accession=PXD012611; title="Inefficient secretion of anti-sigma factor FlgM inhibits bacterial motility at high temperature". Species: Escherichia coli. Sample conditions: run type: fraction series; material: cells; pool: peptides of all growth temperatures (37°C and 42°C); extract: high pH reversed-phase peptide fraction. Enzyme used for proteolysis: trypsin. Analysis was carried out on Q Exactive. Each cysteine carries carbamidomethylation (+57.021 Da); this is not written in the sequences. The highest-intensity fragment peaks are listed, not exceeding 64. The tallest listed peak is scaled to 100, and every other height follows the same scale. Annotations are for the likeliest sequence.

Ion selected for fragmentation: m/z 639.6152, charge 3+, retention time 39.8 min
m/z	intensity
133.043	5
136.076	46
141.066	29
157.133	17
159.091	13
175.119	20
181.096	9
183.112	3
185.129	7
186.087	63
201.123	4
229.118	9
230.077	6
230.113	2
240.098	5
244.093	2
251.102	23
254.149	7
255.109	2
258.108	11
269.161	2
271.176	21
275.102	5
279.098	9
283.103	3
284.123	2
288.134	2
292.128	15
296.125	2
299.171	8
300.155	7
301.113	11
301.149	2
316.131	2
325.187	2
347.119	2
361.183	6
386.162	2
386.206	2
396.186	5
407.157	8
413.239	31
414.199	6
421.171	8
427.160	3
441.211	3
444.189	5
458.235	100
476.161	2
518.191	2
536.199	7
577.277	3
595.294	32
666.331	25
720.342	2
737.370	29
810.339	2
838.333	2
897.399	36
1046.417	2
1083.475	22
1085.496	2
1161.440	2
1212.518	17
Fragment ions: y1 +R = 175.119 | y3 +GE = 361.183 | y3^2+ = 181.096 | y4 +P = 458.235 | y5 +H = 595.294 | y6 +A = 666.331 | y7 +A = 737.370 | y8 +C = 897.399 | y9 +W = 1083.475 | y10 +E = 1212.518 | b3 +GGA = 186.087 | b4 +L = 299.171 | b5 +D = 414.199 | y4-17 = 441.211 | y7-17 = 720.342 | b5-18 = 396.186 | a4 = 271.176 | a5 = 386.206 | internal AL-28 = 157.133 | internal AL = 185.129 | internal LD-28 = 201.123 | internal LD = 229.118 | internal QE-28 = 230.113 | internal QE-18 = 240.098 | internal DY-28 = 251.102 | internal QE = 258.108 | internal DY = 279.098 | internal PGE = 284.123 | internal EW-28 = 288.134 | internal YQ = 292.128 | internal ALD = 300.155 | internal EW = 316.131 | internal WC = 347.119 | internal DYQ = 407.157 | internal YQE = 421.171 | internal QEW = 444.189 | internal EWC = 476.161 | internal DYQE = 536.199 | imm C(cam) = 133.043 | imm Y = 136.076 | imm W = 159.091
Suggested sequence: GGALDYQEWCAAHPGER, probability 99%
Modifications: only the fixed ones
Chemical formula: C82H117N25O27S
Monoisotopic mass: 1915.8271 Da
Precursor error: -1.8 ppm
Protein: 3-octaprenyl-4-hydroxybenzoate carboxy-lyase (ubiD, P58194)
Organism: Escherichia coli
Order not shown by the fragments: G1-A3, Y6-Q7, G15-E16